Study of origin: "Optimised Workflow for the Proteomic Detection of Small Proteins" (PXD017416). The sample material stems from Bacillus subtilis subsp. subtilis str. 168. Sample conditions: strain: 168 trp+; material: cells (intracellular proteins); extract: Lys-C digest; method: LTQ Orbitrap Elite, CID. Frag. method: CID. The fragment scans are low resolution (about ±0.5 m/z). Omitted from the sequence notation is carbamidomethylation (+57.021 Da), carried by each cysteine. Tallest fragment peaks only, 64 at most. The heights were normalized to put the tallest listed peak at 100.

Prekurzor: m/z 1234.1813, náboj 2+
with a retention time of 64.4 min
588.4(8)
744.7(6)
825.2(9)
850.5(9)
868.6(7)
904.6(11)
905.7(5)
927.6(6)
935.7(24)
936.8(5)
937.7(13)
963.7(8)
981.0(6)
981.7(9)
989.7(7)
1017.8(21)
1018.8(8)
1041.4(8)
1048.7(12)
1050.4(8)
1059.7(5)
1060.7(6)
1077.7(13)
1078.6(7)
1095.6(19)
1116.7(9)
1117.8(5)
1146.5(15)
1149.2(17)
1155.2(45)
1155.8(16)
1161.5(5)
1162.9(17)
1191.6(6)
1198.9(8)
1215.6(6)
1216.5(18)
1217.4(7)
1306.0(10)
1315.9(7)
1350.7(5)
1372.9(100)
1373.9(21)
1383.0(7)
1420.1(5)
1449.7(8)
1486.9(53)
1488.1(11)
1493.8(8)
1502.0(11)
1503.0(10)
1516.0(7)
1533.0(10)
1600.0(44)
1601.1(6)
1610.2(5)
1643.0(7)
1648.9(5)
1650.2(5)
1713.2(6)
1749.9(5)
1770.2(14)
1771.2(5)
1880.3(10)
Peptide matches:
  ASPIGSGQGILNPLNLSFIIEQAK [firm, 99%]
Calculated monoisotopic mass: 2466.3482 Da; Precursor mass error: -0.1 ppm; Matched intensity: 63%; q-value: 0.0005; From protein: Thiazole synthase (thiG, O31618); Organism: Bacillus subtilis; Measured neutral mass: 2466.348 Da; Termini: one end was not made by the enzyme; Order not shown by the fragments: P3-I4, G5-Q8, P13-L14, S17-I19, I20-K24
Annotated peaks: 588.4 y5, 850.5 b10-H2O, 868.6 b10, 935.7 y8, 936.8 y8 M+1, 963.7 b11-H2O, 981.7 b11, 1041.4 y20-H2O++, 1048.7 y9, 1050.4 y20++, 1077.7 b12-H2O, 1146.5 y22-H2O++, 1155.2 y22++, 1162.9 y10, 1198.9 y23++, 1306.0 b14, 1372.9 y12, 1373.9 y12 M+1, 1420.1 b15, 1486.9 y13, 1488.1 y13 M+1, 1516.0 b16-NH3, 1533.0 b16, 1600.0 y14, 1601.1 y14 M+1, 1713.2 y15, 1770.2 y16, 1771.2 y16 M+1, 1880.3 b19